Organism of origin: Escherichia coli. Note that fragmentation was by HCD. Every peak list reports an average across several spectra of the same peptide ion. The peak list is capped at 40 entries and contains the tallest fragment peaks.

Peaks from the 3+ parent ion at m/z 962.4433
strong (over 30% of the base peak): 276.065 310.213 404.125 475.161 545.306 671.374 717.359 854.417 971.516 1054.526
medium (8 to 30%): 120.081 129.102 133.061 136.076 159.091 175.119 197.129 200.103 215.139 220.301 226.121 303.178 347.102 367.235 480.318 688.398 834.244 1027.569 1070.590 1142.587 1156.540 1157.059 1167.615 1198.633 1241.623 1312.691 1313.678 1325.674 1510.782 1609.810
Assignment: DC[Carbamidomethyl]QAVC[Carbamidomethyl]DALNEVGQSALSLHGDLEQR, high
Modifications: carbamidomethylation on C2 and carbamidomethylation on C6
Elemental formula: C116H189N37O45S2
Matched intensity: 50%
Bonds covered: 14 of 25
From protein: ATP-dependent RNA helicase DbpA (dbpA, P21693)
Organism: Escherichia coli
Stretches of unproven order: D1-C2, C6-E11, G13-Q14, S15-A16, S18-L19, G21-D22, L23-E24
Identified fragments: 475.16 [b4], 276.07 [b2], 854.42 [y7], 404.13 [b3], 717.36 [y6], 1054.53 [y9], 545.31 [y4], 347.10 [internal C[Carbamidomethyl]DA], 175.12 [y1], 1157.06 [y21++ 13C], 1167.62 [y10], 303.18 [y2], 1510.78 [y14], 1325.67 [y12], 1241.62 [y23++], 1156.54 [y21++], 200.10 [internal QA], 1609.81 [y15]